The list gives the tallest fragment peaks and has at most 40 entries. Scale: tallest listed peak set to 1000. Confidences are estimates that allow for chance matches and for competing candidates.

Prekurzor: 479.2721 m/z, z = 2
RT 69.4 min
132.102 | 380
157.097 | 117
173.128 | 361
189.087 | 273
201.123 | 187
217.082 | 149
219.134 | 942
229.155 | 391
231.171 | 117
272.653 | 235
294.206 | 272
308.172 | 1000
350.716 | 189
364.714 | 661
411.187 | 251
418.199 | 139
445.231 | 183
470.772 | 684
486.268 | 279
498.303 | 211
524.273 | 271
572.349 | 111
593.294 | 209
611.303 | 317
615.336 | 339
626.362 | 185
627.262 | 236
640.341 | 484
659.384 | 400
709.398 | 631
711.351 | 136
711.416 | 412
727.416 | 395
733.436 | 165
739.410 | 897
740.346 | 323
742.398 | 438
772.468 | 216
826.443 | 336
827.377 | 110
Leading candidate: RESIPGVSL [0.98]
PTMs: none
Molecular formula: C41H72N12O14
Theoretical neutral mass: 956.5291 Da
Bonds covered: 4 of 8
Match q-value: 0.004
Protein: Mitochondrial tRNA methylthiotransferase CDK5RAP1 (CDK5RAP1, Q96SZ6)
Location: 430-438
Organism: Homo sapiens
Fragment ions:
132.102 y1
219.134 y2
486.268 b4
640.341 b6
739.410 b7
826.443 b8
201.123 y2-H2O
711.416 a7
Probable second peptide in the scan: SEPPSEISL (2+), giving b2 217.082, b4 411.187, b6 627.262, b7 740.346, y7 742.398, b8 827.377

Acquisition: Species of origin: Homo sapiens. Recorded for this sample: material: primary tumor tissue (colon); clinical group: colorectal adenocarcinoma; extract: HLA class I peptides (W6/32 immunoprecipitation). No protease was used to prepare these peptides. The experiment used Orbitrap Ascend as its mass spectrometer.